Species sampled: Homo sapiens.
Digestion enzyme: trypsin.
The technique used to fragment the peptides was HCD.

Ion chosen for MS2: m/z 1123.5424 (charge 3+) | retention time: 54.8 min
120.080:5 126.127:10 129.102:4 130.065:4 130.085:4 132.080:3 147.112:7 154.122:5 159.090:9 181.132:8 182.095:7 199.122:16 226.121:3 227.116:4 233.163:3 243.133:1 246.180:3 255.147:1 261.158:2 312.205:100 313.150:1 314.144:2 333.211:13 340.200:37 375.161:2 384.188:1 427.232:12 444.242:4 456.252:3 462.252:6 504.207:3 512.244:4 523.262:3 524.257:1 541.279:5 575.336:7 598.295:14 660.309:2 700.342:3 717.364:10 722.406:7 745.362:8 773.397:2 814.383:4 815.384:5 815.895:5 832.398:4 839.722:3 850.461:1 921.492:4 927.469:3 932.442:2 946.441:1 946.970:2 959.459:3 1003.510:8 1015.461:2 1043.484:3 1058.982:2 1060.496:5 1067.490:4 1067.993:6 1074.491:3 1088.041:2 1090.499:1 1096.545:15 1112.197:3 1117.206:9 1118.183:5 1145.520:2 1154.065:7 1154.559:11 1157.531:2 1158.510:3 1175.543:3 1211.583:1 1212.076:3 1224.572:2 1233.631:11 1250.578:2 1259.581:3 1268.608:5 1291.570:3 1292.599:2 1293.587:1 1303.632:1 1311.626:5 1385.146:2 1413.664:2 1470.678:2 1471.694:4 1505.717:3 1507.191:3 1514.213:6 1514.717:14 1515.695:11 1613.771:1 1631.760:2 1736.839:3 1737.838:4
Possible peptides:
* [+42.0106]-LWSNGFSLDDGELRPYNEPTNAQFLESVK (confidence 90%)
PTMs: acetylation on the N-terminus
Monoisotopic mass: 3367.5997 Da
Share of listed intensity explained: 34%
Species: Homo sapiens
Precursor neutral mass: 3367.605 Da
Order not shown by the fragments: L1-W2, S7-L8, G11-E12, P15-E18, P19-N21
Peak identities: 120.080 imm. F; 129.102 y1-H2O; 130.085 y1-NH3; 147.112 y1; 159.090 imm. W; 246.180 y2; 313.150 PTN internal; 314.144 NAQ internal; 333.211 y3; 375.161 PYN internal; 384.188 PTNA internal; 444.242 y4-H2O; 456.252 GELR internal; 462.252 y4; 504.207 PYNE internal; 512.244 PTNAQ internal; 575.336 y5; 722.406 y6; 850.461 y7; 921.492 y8; 946.970 y16 2+; 1003.510 y17 2+; 1088.041 y19-NH3 2+; 1096.545 y19 2+; 1154.065 y20 2+; 1154.559 y20 2+ M+1; 1158.510 b20-H2O 2+; 1211.583 y21 2+; 1212.076 y21 2+ M+1; 1233.631 y11; 1259.581 y22-NH3 2+; 1311.626 y23 2+; 1385.146 y24 2+; 1413.664 y25 2+; 1470.678 y26 2+; 1505.717 y27-NH3 2+; 1514.213 y27 2+; 1514.717 y27 2+ M+1; 1736.839 y15; 1737.838 y15 M+1